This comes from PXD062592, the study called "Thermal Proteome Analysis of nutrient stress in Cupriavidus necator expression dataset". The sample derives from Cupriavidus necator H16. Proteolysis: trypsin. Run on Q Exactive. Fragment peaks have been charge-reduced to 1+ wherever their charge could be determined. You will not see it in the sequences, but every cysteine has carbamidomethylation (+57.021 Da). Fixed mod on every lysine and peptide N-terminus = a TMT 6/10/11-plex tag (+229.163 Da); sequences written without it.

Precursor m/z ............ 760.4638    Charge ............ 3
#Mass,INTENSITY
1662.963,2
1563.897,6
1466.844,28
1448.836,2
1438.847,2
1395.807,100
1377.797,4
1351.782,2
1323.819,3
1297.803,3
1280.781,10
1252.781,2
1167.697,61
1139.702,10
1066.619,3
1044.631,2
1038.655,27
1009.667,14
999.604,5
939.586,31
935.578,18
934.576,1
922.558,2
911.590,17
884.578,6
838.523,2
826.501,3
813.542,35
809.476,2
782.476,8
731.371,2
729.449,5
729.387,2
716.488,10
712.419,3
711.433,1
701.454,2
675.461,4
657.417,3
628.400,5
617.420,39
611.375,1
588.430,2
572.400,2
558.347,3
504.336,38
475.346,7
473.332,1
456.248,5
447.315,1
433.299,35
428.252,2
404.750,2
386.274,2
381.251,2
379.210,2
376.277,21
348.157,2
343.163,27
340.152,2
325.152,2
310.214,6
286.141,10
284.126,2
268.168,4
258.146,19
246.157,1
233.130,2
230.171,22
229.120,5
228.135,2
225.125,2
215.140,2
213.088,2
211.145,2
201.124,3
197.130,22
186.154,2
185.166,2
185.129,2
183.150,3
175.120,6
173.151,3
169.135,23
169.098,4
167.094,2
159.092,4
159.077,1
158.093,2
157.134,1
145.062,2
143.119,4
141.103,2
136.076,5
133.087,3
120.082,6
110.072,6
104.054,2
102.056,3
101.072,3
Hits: {"RIETPLVELDAPVIAGK": 0.99}
PTMs: only the fixed ones
Molecular formula: C98[13C]8H181N23[15N]2O29
Precursor error: +1.3 ppm
Protein: Uracil phosphoribosyltransferase (upp, Q0KD57)
Residues whose order the peaks leave open: I2-E3
Fragment ions: 102.056 = imm. E | 141.103 = int(AP-CO) | 157.134 = int(IA-CO) | 169.098 = int(AP) | 169.135 = int(PV-CO) | 183.150 = int(PL-CO) | 185.129 = int(IA) | 197.130 = int(PV) | 201.124 = int(VE-CO) | 211.145 = int(PL) | 229.120 = int(VE) | 230.171 = cleaved tag | 268.168 = int(APV) | 284.126 = int(DAP) | 310.214 = int(PLV) | 376.277 = y(1)+ | 381.251 = int(APVI) | 386.274 = b(1)+ | 404.750 = b(5)-H2O++ | 433.299 = y(2)+ | 504.336 = y(3)+ | 611.375 = b(3)-NH3+ | 617.420 = y(4)+ | 628.400 = b(3)+ | 701.454 = a(4)+ | 711.433 = b(4)-H2O+ | 712.419 = b(4)-NH3+ | 716.488 = y(5)+ | 729.449 = b(4)+ | 809.476 = b(5)-NH3+ | 813.542 = y(6)+ | 826.501 = b(5)+ | 884.578 = y(7)+ | 911.590 = a(6)+ | 922.558 = b(6)-NH3+ | 939.586 = b(6)+ | 999.604 = y(8)+ | 1038.655 = b(7)+ | 1139.702 = a(8)+ | 1167.697 = b(8)+ | 1252.781 = a(9)+ | 1280.781 = b(9)+ | 1377.797 = b(10)-H2O+ | 1395.807 = b(10)+ | 1438.847 = a(11)+ | 1448.836 = b(11)-H2O+ | 1466.844 = b(11)+ | 1563.897 = b(12)+ | 1662.963 = b(13)+